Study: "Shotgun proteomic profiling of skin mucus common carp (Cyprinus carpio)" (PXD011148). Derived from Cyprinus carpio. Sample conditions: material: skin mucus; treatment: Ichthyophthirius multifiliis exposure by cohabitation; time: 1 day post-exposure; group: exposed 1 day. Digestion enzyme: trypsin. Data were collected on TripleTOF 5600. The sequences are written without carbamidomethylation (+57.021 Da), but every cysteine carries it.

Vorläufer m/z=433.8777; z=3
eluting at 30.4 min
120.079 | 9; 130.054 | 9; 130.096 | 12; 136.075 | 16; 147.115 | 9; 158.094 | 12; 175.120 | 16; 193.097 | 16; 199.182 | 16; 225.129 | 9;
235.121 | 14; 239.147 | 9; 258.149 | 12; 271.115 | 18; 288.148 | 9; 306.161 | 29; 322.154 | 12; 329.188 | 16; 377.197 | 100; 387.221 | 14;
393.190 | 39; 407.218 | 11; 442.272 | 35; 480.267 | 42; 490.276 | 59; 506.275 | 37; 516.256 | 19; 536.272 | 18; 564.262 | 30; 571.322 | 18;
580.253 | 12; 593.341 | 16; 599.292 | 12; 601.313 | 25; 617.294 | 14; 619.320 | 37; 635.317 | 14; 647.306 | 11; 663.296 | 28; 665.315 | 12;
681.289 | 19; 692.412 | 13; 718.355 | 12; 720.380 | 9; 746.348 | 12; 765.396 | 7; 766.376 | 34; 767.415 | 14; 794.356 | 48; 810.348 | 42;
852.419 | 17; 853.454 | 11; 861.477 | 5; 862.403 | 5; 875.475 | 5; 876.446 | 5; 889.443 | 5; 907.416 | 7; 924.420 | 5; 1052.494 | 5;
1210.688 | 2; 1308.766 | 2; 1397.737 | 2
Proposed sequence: M[+15.9949]RFETELAMR (confidence 55%); MRFETELAM[+15.9949]R (confidence 45%)
The fragments leave the site open.
Precursor neutral mass: 1298.611 Da
Fragment matches (first sequence): 120.079 is F immonium, 158.094 is y1-NH3, 175.120 is y1, 288.148 is y2-H2O, 306.161 is y2, 377.197 is y3, 490.276 is y4, 516.256 is b4-CH4SO, 580.253 is b4, 601.313 is y5-H2O, 619.320 is y5, 663.296 is b5-H2O, 681.289 is b5, 720.380 is y6, 746.348 is b6-CH4SO, 810.348 is b6